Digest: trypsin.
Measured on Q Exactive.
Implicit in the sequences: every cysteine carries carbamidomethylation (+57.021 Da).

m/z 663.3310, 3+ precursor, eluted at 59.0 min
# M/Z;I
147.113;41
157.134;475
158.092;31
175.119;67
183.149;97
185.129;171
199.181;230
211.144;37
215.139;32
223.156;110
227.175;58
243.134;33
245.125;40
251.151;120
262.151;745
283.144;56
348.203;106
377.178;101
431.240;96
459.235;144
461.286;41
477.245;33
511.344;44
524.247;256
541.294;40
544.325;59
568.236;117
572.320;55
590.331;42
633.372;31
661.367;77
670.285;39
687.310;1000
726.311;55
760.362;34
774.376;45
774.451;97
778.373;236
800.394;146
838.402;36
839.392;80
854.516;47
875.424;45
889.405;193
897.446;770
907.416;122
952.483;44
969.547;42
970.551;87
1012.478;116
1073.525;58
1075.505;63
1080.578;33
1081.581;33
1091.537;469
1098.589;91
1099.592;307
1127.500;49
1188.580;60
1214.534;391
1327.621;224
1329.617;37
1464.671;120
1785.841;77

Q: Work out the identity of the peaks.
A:
a2	157.134
y1-NH3	158.092
y1	175.119
PL-CO internal	183.149
b2	185.129
PL internal	211.144
IE-CO internal	215.139
LH-CO internal	223.156
IE internal	243.134
y2-NH3	245.125
LH internal	251.151
y2	262.151
PLH internal	348.203
y3	377.178
b8++	431.240
PLHI internal	461.286
EPLH internal	477.245
y4	524.247
a6	633.372
b6	661.367
y5-NH3	670.285
y5	687.310
b7	774.451
y6	800.394
y7	897.446
y8	1012.478
b10-H2O	1073.525
b10	1091.537
y9	1127.500
b11	1188.580
y10	1214.534
y11	1327.621
y12	1464.671
y15-H2O	1785.841

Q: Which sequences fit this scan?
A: AIEPLHISDDPIYFDSR
Match confidence: 99%
Could also be: -

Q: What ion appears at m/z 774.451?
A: m/z 774.451 is assigned as b7, that is, the first 7 residues (AIEPLHI), charge 1+.

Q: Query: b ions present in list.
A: b2, b6, b7, b8, b10 and b11.

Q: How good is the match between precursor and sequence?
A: That is an error of +1.2 ppm, since the calculated m/z is 663.3302.